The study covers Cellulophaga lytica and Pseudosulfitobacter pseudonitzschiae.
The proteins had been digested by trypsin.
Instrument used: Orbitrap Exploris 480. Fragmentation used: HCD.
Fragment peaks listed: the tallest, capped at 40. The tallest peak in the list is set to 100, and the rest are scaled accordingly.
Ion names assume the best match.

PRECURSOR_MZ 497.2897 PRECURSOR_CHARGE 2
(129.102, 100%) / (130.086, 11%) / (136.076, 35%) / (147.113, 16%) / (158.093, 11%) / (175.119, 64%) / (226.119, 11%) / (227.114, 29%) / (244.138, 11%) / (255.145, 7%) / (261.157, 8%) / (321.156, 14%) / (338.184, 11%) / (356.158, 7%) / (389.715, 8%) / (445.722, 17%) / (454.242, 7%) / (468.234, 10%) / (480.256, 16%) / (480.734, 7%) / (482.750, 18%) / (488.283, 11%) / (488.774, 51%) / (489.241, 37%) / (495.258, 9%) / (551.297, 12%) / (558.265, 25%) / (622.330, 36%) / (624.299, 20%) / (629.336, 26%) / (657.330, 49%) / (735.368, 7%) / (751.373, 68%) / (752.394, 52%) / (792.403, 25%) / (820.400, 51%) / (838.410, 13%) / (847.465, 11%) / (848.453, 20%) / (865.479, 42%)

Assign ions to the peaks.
{"y1": 147.11, "y2": 261.16, "y4": 495.26, "y5": 624.30, "y6": 752.39, "y7": 865.48, "b7": 847.47, "y1-H2O": 129.10, "y1-NH3": 130.09, "y6-NH3": 735.37, "y7-NH3": 848.45, "parent-H2O++": 488.28, "parent-NH3++": 488.77}

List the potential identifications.
* KLKESFNK: 99%